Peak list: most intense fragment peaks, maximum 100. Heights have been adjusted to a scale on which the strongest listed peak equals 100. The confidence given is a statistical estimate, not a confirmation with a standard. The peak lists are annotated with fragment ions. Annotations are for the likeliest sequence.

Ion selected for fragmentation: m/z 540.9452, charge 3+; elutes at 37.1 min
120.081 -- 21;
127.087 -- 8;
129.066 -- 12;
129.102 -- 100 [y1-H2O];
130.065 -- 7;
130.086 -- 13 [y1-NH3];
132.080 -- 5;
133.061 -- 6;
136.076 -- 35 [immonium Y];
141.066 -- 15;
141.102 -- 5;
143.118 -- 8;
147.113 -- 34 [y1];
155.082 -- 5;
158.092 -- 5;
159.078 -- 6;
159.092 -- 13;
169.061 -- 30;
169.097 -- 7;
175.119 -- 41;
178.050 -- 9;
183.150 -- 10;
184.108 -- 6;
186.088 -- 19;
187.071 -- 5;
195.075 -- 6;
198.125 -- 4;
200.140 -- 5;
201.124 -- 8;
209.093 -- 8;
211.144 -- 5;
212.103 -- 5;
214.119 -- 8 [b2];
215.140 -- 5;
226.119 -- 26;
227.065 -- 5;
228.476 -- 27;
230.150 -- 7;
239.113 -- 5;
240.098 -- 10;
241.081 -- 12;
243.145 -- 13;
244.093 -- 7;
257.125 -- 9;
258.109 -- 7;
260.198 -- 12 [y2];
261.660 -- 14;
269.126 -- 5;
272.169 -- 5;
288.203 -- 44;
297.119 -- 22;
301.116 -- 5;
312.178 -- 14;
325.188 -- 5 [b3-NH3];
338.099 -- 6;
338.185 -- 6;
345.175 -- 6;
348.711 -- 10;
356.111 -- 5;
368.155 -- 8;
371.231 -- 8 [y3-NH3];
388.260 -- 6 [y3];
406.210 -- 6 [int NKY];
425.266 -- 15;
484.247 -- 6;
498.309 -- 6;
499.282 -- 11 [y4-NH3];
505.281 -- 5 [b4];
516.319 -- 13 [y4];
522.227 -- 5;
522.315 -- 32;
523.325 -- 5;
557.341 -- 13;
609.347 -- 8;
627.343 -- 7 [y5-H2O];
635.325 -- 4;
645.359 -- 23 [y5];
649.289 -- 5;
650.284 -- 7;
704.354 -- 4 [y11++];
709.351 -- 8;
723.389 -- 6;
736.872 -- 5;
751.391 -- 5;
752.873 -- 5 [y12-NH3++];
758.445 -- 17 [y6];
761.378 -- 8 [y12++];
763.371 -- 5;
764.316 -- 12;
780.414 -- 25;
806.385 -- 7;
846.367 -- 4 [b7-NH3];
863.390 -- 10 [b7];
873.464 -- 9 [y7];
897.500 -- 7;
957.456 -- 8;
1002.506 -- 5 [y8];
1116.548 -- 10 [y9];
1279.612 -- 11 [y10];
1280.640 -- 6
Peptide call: VNKYNEDLEQQIK, 99%
Theoretical neutral mass: 1619.8155 Da
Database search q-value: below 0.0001
Species: Homo sapiens
Measured neutral mass: 1619.814 Da
Residues the ladder does not order: none

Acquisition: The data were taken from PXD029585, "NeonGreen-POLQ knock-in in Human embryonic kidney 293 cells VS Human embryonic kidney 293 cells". In terms of species, the sample is from Homo sapiens. Conditions of this sample: strain: HEK-293T; material: nuclear extract; extract: mNeonGreen-Trap immunoprecipitation. Digest: trypsin. Tandem mass spectra were obtained on Orbitrap Exploris 480 by means of HCD fragmentation.